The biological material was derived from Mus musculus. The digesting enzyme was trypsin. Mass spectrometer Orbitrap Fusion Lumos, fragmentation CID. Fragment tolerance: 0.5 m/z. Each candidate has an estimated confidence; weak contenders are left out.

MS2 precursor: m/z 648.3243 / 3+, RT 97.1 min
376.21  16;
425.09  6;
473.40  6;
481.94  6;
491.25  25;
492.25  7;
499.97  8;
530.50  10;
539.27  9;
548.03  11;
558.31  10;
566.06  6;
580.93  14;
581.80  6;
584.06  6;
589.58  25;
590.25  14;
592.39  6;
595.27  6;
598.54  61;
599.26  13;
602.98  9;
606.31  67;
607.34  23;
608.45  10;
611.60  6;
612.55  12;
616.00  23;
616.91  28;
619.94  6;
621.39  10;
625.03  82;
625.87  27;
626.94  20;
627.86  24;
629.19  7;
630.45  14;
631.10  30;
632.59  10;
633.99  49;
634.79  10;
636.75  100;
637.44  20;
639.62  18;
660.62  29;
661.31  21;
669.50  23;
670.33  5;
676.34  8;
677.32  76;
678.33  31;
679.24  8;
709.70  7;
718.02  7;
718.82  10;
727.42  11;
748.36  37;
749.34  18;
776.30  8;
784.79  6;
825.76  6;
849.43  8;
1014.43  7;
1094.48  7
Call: (tmt)-LGEM(ox)W(kyn)NNTAADDK(tmt)
Chance of being right: 80%
Not ruled out: something else - 20%
Measured neutral mass: 1941.951 Da
Explained peaks: 376.21 y(1) | 425.09 y(6) 2+ | 491.25 y(2) | 492.25 y(2) isotope | 539.27 y(8) 2+ | 548.03 b(7) 2+ | 598.54 b(8) 2+ | 606.31 y(3) | 607.34 y(3) isotope | 625.03 b(9)-H2O 2+ | 633.99 b(9) 2+ | 669.50 b(10) 2+ | 676.34 b(4) | 677.32 y(4) | 678.33 y(4) isotope | 748.36 y(5) | 749.34 y(5) isotope | 849.43 y(6) | 1094.48 b(7)